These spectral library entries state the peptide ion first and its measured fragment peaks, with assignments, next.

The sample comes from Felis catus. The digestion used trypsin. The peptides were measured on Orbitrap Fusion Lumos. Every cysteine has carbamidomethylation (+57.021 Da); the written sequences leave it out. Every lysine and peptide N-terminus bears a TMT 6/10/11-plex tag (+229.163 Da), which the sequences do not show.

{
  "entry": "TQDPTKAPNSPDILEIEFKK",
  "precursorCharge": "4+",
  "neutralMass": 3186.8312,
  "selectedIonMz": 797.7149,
  "mzs": [175.156,178.239,188.159,213.087,230.170,248.180,299.135,331.218,376.276,381.210,431.283,440.804,459.276,502.317,505.328,511.213,551.337,556.367,561.868,565.336,569.308,574.303,586.857,600.854,626.391,627.402,682.932,683.432,702.431,706.399,706.903,723.478,733.532,736.423,739.475,749.917,750.419,761.419,765.957,772.404,786.960,788.937,793.463,793.713,806.480,838.506,840.170,845.514,846.015,852.520,855.957,862.515,866.517,872.186,872.520,880.604,889.034,889.529,912.497,938.535,944.532,946.047,953.547,958.864,969.045,972.539,986.063,987.232,994.578,995.079,999.236,1005.238,1009.642,1010.911,1011.245,1030.597,1033.564,1034.066,1043.575,1094.650,1122.729,1129.667,1155.125,1193.704,1200.702,1207.729,1220.710,1228.701,1229.214,1251.772,1320.823,1321.815,1364.859,1401.759,1436.801,1437.800,1438.776,1532.896,1691.015,1898.442],
  "intensities": [43,57,36,35,369,72,27,63,130,32,27,120,53,31,53,33,26,44,103,122,31,777,102,263,45,72,35,53,34,58,81,42,37,70,125,82,87,33,28,37,52,453,162,178,40,27,36,117,149,51,229,28,56,251,921,92,27,46,68,40,43,26,57,27,46,29,25,143,114,278,33,142,117,429,999,75,73,110,44,42,73,26,35,27,30,31,42,28,143,81,24,28,48,28,59,170,33,32,28,26],
  "label": ["","","","","cleaved tag","","PNS internal","b1","y1","","a2","y3(2+)","b2","","y4(2+)","PNSPD internal","","PTK internal","y5(2+)","b6(2+)","","b3","","b7(2+)","y6(2+)","PTKA internal","y7(2+)","y7(2+) M+1","","b9(2+)","b9(2+) M+1","","y2","","y8(2+)","b10(2+)","b10(2+) M+1","","","b5","","","p-17(4+)","p-17(4+) M+1","","","","y10(2+)","y10(2+) M+1","","b12(2+)","","","y17(3+)","","y3","y11(2+)","y11(2+) M+1","b13(2+)","","","y12(2+)","","","b14(2+)","","y13-17(2+)","","y13(2+)","","","","y4","","","","b15(2+)","b15(2+) M+1","","","y5","b6","","","b7","","","","","y6","","","y7","","","","","","",""]
}
Confidence: 0.99

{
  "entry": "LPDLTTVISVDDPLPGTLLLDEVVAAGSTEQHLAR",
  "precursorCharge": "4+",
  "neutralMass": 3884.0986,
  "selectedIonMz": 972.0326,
  "mzs": [111.104,118.776,118.858,124.511,133.086,136.075,140.450,141.933,155.081,159.091,159.112,172.081,173.128,178.238,183.149,201.123,218.208,230.169,238.118,244.905,256.129,282.180,328.113,334.712,343.254,347.171,369.213,376.230,376.274,411.240,417.749,426.755,473.326,474.806,476.288,482.296,555.333,585.353,624.356,641.418,668.415,686.391,690.400,692.388,710.410,729.379,741.471,751.454,765.420,769.466,774.363,775.368,778.657,851.553,852.498,852.570,870.510,920.521,938.519,941.480,951.573,969.579,998.499,1026.606,1069.533,1072.925,1082.657,1089.078,1140.576,1151.681,1239.642,1338.704,1582.779,1695.849,1932.801],
  "intensities": [69,72,96,91,106,210,80,84,154,106,104,89,93,395,226,108,121,137,121,119,137,141,128,101,252,152,191,165,193,116,999,590,161,133,375,146,475,158,136,507,242,116,147,205,202,127,136,140,129,234,154,163,115,645,516,229,790,138,217,176,209,651,395,211,475,136,153,425,819,237,442,219,270,291,132],
  "label": ["","","","","","","","","PG internal","","","","TV-28 internal","","","TV internal","","cleaved tag","PGT-18 internal","","PGT internal","","DDP internal","","b1","","LPGT internal","","","","","","","","","PGTLL internal","b3","","y5","","b4","","","","","","a5","b5-18","","b5","","","","","b6-18","","b6","","","y8","b7-18","b7","y9","","y10","","b8","y21(2+)","y11","b9-18","y12","y13","y15","y16",""]
}
Confidence: 0.99

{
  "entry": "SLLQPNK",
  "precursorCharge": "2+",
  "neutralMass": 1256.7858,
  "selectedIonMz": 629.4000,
  "mzs": [101.071,102.373,105.673,107.212,110.071,120.081,136.075,139.630,141.022,143.118,160.438,162.940,171.113,173.149,174.600,175.118,175.156,188.159,221.091,230.170,248.180,256.213,262.773,264.562,270.071,289.207,299.193,300.155,315.259,317.202,324.687,330.270,342.626,376.276,378.109,382.200,402.292,430.286,453.258,467.254,475.344,490.319,515.375,517.293,543.370,560.397,575.845,587.371,620.394,620.888,638.406,643.434,661.374,671.428,697.415,698.404,715.428,746.368,759.190,763.385,794.496,795.497,828.513,828.594,882.520,933.499,941.596,1028.628,1099.665,1100.668,1103.671],
  "intensities": [32,17,18,17,59,21,33,21,25,57,22,22,88,32,27,49,40,34,27,492,57,27,26,25,26,66,33,40,30,223,37,42,28,298,27,61,94,317,32,33,106,51,71,40,395,90,52,999,97,123,158,108,43,590,49,163,117,34,28,40,56,84,147,32,43,42,101,91,171,223,214],
  "label": ["Q immonium","","","","","","","","","","","","","","","","","","","cleaved tag","","","","","","a1","","","","b1","","","","y1","","","a2","b2","","","","y2","a3","","b3","","","y3","p-18(2+)","p-17(2+)","","a4","","b4","y4-18","y4-17","y4","","","","","","y5","","b6","","y6","","","",""]
}
Confidence: 0.99

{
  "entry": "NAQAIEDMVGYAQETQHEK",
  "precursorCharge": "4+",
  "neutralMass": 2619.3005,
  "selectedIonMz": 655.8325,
  "mzs": [101.071,102.055,104.053,110.071,120.080,136.075,159.091,159.561,166.053,175.118,178.238,183.149,199.107,200.103,219.080,221.092,223.721,227.065,227.103,230.170,241.224,245.076,248.180,263.105,272.158,282.108,292.128,301.643,303.999,307.676,309.728,312.156,322.923,334.700,358.159,364.218,367.228,376.275,415.249,419.741,447.315,463.306,467.226,468.274,472.327,473.328,480.757,484.251,489.358,505.317,515.303,520.787,543.309,556.281,558.383,563.339,564.795,595.283,600.314,607.841,612.848,614.345,621.364,627.380,642.376,647.358,647.851,668.392,681.846,685.405,710.356,717.448,727.429,741.423,750.883,753.410,756.445,759.890,770.448,771.462,842.918,856.470,858.151,871.479,905.001,960.497,971.496,974.510,1000.522,1020.610,1102.538,1128.577,1154.600,1157.617,1199.625,1399.316,1596.249,1664.795,1897.213,1953.814],
  "intensities": [63,65,115,128,167,183,70,45,45,69,300,48,45,51,58,72,44,56,64,361,62,65,63,273,93,53,52,46,56,111,51,54,59,58,71,125,79,590,53,90,65,84,65,61,63,420,66,77,80,267,79,86,492,59,72,82,95,114,243,176,102,999,90,69,400,98,106,63,168,63,755,588,321,204,75,71,67,174,157,71,75,66,64,250,79,70,779,119,157,65,211,77,162,61,74,54,58,53,56,69],
  "label": ["Q immonium","E immonium","M immonium","H immonium","","Y immonium","","","","","","","","AQ internal","","GY internal","","ED-18 internal","","cleaved tag","","ED internal","","","","","GYA internal","","","","","","","","IED internal","","","y1","b2","","","","","","","","","","","y2","","","b3","y7-17(2+)","","","y7(2+)","","y8(2+)","","","b4","","","y3","","","","y9(2+)","","y10(2+)","","b5","","y11-18(2+)","y4-17","","y11(2+)","","","","b6","","y5","","","b7","","y6","","b8","y7","","","y8","","","","",""]
}
Confidence: 0.99

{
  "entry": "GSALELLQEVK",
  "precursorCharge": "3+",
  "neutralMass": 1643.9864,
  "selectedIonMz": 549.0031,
  "mzs": [101.071,102.055,110.071,116.481,120.080,135.293,136.075,136.080,139.884,147.112,148.182,148.199,148.207,148.215,148.223,148.232,148.250,148.259,148.267,148.276,148.284,153.580,154.638,158.044,158.117,159.091,162.938,167.046,178.240,186.090,199.851,227.102,230.170,241.081,242.150,243.134,248.180,257.112,258.108,271.663,274.118,285.108,290.667,302.111,308.552,310.101,343.254,357.719,376.275,377.237,386.260,390.397,400.738,433.298,445.259,448.275,450.253,450.288,457.748,459.312,475.343,478.284,483.273,489.359,491.302,492.277,521.327,523.310,525.816,534.821,558.343,558.385,586.370,586.415,604.385,606.373,622.378,654.363,659.389,677.419,686.389,687.386,687.451,696.356,714.424,715.416,720.450,732.444,768.431,769.395,772.479,793.392,800.469,818.341,845.531,862.448,870.487,912.520,913.551,983.548],
  "intensities": [60,110,65,28,250,31,251,50,32,31,33,35,42,47,117,150,144,94,60,34,33,28,33,29,55,148,30,33,33,67,34,38,290,62,58,45,37,41,74,46,42,123,43,43,40,39,86,82,775,63,66,41,69,39,112,46,85,42,170,78,408,473,56,64,97,374,195,159,56,999,208,72,80,91,380,43,92,123,97,70,46,975,55,39,54,161,130,292,67,101,64,55,577,42,50,127,58,41,154,60],
  "label": ["Q immonium","E immonium","","","","","","","","","","","","","","","","","","","","","","","","","","","","","","","cleaved tag","","","","","","","","","","","","","","","y4-18(2+)","y1","","","","","","b3","","","","","","y2","","","","","","","","","","b4","","y3-18","","y3","","","","a5","","","b5","","","","y4-17","","y4","","","a6","","b6","","y5","","","","b7",""]
}
Confidence: 0.99